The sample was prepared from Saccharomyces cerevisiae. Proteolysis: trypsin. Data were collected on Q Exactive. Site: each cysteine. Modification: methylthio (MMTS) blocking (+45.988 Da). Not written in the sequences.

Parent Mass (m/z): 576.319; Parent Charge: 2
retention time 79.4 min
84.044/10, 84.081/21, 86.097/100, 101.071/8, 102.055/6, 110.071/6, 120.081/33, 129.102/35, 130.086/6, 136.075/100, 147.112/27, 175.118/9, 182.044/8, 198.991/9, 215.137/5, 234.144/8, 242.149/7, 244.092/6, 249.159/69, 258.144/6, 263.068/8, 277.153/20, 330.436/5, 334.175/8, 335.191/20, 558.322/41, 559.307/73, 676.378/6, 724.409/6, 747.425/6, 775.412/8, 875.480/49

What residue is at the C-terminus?
Lysine, i.e. K.

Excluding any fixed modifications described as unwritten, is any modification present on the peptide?
No, nothing to report.

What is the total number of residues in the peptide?
The peptide is 11 residues long.

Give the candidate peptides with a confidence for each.
YLGAAVSTIEK
How sure: 99%

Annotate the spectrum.
136.08	Imm-Y
86.10	Imm-L/I
559.31	y(5)-H2O
249.16	a(2)
875.48	y(9)
129.10	y(1)-H2O
147.11	y(1)
84.08	Imm-K-NH3
277.15	b(2)
84.04	Imm-E-H2O
334.18	b(3)
242.15	int. LGA
258.14	y(2)-H2O
676.38	y(6)
102.06	Imm-E
747.43	y(7)
130.09	y(1)-NH3
215.14	int. TI

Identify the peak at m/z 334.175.
Ion: b(3). m/z: 334.175. Corresponds to the first 3 residues (YLG), charge 1+.

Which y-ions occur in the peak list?
y1, y6, y7 and y9.